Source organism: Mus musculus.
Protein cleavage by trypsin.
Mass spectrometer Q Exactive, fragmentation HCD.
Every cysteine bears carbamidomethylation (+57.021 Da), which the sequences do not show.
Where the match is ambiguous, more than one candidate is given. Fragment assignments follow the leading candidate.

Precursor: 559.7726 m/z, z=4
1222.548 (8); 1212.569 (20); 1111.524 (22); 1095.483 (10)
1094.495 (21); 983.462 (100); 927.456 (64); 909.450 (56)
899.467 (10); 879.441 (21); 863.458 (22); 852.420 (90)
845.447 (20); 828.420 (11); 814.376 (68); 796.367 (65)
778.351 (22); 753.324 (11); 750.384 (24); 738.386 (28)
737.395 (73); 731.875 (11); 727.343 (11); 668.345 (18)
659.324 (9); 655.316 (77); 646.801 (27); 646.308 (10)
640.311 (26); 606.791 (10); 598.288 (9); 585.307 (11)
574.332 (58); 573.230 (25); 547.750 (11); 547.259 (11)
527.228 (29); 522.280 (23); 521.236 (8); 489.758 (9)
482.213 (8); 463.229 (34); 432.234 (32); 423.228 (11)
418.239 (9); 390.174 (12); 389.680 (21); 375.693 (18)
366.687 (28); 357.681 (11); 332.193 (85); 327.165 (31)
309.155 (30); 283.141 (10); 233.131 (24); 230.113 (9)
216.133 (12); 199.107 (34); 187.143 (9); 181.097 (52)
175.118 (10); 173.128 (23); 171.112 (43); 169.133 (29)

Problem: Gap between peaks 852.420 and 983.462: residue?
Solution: The match is methionine (M): gap 131.042, residue mass 131.040.

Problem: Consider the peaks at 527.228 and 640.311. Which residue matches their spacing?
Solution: Observed difference: 113.083. Matching residue: leucine or isoleucine (L/I). Residue mass: 113.084.

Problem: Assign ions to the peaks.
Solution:
m/z 171.112: PT-CO internal
m/z 181.097: PT-H2O internal
m/z 199.107: PT internal
m/z 230.113: TQ internal
m/z 233.131: a2
m/z 309.155: PTQ-H2O internal
m/z 327.165: PTQ internal
m/z 332.193: y3
m/z 390.174: b3
m/z 463.229: b4-CH4SO
m/z 521.236: DYK(gg) internal
m/z 527.228: b4
m/z 547.259: y8-H2O 2+
m/z 547.750: y8-NH3 2+
m/z 574.332: y4
m/z 606.791: y9 2+
m/z 640.311: b5
m/z 646.308: y10-H2O 2+
m/z 646.801: y10-NH3 2+
m/z 655.316: y10 2+
m/z 659.324: y16 3+
m/z 727.343: b6
m/z 737.395: y5
m/z 750.384: b7-CH4SO
m/z 796.367: b7-H2O
m/z 814.376: b7
m/z 852.420: y6
m/z 863.458: b8-CH4SO
m/z 899.467: a8
m/z 909.450: b8-H2O
m/z 927.456: b8
m/z 983.462: y7
m/z 1094.495: y8-NH3
m/z 1111.524: y8
m/z 1212.569: y9

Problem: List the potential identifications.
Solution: M(ox)LEHLSSLPTQMDYK(gg)GQK, probability 99%

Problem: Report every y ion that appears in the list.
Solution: y3, y4, y5, y6, y7, y8, y9, y10 and y16.

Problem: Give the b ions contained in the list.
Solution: b3, b4, b5, b6, b7 and b8.